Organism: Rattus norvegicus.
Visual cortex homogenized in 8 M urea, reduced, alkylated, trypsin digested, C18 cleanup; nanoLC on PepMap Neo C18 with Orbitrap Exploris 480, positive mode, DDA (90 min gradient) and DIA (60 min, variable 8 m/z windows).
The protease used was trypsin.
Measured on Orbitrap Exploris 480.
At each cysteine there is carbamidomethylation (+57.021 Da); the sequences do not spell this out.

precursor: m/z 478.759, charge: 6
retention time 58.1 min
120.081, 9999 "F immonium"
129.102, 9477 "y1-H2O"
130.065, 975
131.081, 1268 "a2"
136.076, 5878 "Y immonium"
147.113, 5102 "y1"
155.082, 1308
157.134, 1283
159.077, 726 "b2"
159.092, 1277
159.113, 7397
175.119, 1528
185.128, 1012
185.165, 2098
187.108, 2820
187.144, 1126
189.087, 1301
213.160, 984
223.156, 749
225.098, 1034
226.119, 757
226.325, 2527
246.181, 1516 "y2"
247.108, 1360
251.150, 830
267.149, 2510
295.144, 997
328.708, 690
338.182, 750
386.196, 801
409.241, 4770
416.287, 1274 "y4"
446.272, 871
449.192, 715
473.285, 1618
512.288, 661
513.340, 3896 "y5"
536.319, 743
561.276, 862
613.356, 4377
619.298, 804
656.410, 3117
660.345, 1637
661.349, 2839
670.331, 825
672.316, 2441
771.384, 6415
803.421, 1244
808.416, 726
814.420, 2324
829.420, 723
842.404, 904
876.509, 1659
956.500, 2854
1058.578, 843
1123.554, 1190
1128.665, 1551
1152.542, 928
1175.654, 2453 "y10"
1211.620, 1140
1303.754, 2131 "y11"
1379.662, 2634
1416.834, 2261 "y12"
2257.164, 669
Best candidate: ASEEHLKQHYIDLKDRPFFPGLVK
Match probability: 90%
Runners-up: none
Modifications: none; Formula: C133H203N35O36; Explained intensity: 34%; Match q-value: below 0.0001; Protein's organism: Rattus norvegicus; Observed mass: 2866.510 Da